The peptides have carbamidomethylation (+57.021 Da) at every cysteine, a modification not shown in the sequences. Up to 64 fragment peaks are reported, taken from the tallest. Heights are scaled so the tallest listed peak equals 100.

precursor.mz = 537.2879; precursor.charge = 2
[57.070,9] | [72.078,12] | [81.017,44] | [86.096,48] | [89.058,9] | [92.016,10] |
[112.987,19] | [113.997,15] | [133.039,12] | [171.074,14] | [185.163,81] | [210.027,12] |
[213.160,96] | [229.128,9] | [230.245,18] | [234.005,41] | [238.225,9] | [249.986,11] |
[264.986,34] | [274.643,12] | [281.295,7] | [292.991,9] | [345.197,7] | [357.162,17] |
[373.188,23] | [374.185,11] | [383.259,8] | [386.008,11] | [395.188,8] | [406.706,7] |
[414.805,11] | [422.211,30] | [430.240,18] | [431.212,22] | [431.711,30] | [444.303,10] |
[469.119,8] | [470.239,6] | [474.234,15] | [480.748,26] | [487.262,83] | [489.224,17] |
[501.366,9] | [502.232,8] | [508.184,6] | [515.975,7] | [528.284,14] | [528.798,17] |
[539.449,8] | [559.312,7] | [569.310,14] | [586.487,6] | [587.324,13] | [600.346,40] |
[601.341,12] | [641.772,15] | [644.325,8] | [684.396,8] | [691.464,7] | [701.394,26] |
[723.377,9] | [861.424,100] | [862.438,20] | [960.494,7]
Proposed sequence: IVCTLGPASR (0.90)
Calculated mass: 1072.5699 Da; Order taken from the database: P7-R10
What each peak is:
[57.070,9] (?) | [72.078,12] (?) | [81.017,44] (?) | [86.096,48] (imm. L/I) | [89.058,9] (?) | [92.016,10] (?) |
[112.987,19] (?) | [113.997,15] (?) | [133.039,12] (?) | [171.074,14] (?) | [185.163,81] (a2) | [210.027,12] (?) |
[213.160,96] (b2) | [229.128,9] (?) | [230.245,18] (?) | [234.005,41] (?) | [238.225,9] (?) | [249.986,11] (?) |
[264.986,34] (?) | [274.643,12] (?) | [281.295,7] (?) | [292.991,9] (?) | [345.197,7] (a3) | [357.162,17] (?) |
[373.188,23] (b3) | [374.185,11] (?) | [383.259,8] (?) | [386.008,11] (?) | [395.188,8] (?) | [406.706,7] (?) |
[414.805,11] (?) | [422.211,30] (y8-H2O 2+) | [430.240,18] (y4) | [431.212,22] (y8 2+) | [431.711,30] (?) | [444.303,10] (?) |
[469.119,8] (?) | [470.239,6] (y5-NH3) | [474.234,15] (b4) | [480.748,26] (y9 2+) | [487.262,83] (y5) | [489.224,17] (?) |
[501.366,9] (?) | [502.232,8] (?) | [508.184,6] (?) | [515.975,7] (?) | [528.284,14] (prec-H2O 2+) | [528.798,17] (?) |
[539.449,8] (?) | [559.312,7] (?) | [569.310,14] (b5-H2O) | [586.487,6] (?) | [587.324,13] (b5) | [600.346,40] (y6) |
[601.341,12] (?) | [641.772,15] (?) | [644.325,8] (?) | [684.396,8] (?) | [691.464,7] (?) | [701.394,26] (y7) |
[723.377,9] (b7-H2O) | [861.424,100] (y8) | [862.438,20] (?) | [960.494,7] (y9)

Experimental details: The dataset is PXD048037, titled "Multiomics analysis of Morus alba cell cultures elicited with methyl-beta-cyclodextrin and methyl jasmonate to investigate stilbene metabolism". Sample origin: Morus alba. Experimental condition: material: suspension culture cells; extract: total protein, phenol extraction, tryptic digest. Digestion enzyme: trypsin. For these measurements the instrument was 6550 iFunnel Q-TOF LC/MS and fragmentation was done by CID.